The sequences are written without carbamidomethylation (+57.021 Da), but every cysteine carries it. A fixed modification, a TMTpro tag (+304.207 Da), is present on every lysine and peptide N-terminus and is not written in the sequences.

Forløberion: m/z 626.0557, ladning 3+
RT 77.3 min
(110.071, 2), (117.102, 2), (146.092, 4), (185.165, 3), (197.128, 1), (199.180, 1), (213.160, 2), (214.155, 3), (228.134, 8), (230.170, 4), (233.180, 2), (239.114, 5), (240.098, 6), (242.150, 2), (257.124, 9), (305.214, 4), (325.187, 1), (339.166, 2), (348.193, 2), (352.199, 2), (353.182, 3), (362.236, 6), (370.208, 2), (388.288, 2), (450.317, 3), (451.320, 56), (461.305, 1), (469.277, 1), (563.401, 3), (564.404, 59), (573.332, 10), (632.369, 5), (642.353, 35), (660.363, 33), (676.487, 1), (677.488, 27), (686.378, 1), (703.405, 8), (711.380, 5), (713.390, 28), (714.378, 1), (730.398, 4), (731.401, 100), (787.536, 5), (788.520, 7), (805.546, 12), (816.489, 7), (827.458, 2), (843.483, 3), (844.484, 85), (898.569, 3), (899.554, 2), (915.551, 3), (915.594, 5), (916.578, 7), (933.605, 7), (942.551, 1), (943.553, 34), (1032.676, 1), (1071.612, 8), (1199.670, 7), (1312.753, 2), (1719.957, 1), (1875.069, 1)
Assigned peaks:
451.320  y1
564.404  y2
677.488  y3
805.546  y4
933.605  y5
1032.676  y6
362.236  b1
573.332  b3
660.363  b4
731.401  b5
844.484  b6
943.553  b7
1071.612  b8
1199.670  b9
1312.753  b10
787.536  y4-H2O
788.520  y4-NH3
916.578  y5-NH3
642.353  b4-H2O
713.390  b5-H2O
714.378  b5-NH3
827.458  b6-NH3
632.369  a4
703.405  a5
816.489  a6
185.165  internal LV-CO
213.160  internal LV
214.155  internal QL-CO
228.134  internal VQ
242.150  internal QL
257.124  internal QQ
370.208  internal QQL
469.277  internal LVQQ
305.214  tag ion
Sequence: GPNSALVQQLIK, secure
Formula: C72[13C]14H148N18[15N]4O23
Calculated monoisotopic mass: 1875.1439 Da
Source protein: Protein phosphatase 6, regulatory subunit 3 (Ppp6r3, A0ABK0LZ23)
Location: 475-486
Organism: Rattus norvegicus
Measured neutral mass: 1875.145 Da

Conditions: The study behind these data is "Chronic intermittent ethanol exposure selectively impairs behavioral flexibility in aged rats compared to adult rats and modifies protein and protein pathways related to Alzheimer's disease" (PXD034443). Taxonomy: Rattus norvegicus. Digestion protease: trypsin. The data come from Q Exactive HF.